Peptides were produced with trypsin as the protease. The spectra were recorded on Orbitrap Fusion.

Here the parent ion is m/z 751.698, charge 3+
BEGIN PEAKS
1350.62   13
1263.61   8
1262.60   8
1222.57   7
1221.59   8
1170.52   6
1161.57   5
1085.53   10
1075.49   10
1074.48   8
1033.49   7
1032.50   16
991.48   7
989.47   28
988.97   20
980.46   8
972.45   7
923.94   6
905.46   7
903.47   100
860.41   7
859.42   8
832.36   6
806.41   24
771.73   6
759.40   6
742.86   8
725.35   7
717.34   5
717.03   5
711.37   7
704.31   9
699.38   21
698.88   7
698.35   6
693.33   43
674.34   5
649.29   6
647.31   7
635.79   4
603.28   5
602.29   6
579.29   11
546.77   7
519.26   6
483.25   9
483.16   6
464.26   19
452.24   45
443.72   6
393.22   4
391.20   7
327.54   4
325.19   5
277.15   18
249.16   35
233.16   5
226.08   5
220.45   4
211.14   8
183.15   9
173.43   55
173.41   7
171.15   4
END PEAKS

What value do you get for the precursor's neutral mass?
2252.072 Da, i.e. (m/z − 1.00728) × 3.

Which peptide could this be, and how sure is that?
YLNQQSKETEEPLNDAFAR (near certain)

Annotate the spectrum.
mz,ion
393.22,y3
464.26,y4
579.29,y5
693.33,y6
806.41,y7
903.47,y8
452.24,y8^2+
1032.50,y9
1161.57,y10
1262.60,y11
988.97,y17^2+
277.15,b2
391.20,b3
519.26,b4
647.31,b5
991.48,b8
546.77,b9^2+
1221.59,b10
1350.62,b11
443.72,y8-17^2+
859.42,y15-17^2+
980.46,y17-17^2+
1075.49,b9-17
602.29,b10-18^2+
249.16,a2
183.15,internal PL-28
211.14,internal PL
325.19,internal PLN
989.47,y17^2+ M+1
1263.61,y11 M+1

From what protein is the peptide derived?
DNA topoisomerase 3 (topB, C0CWN5, [Clostridium] asparagiforme), residues 708 to 726.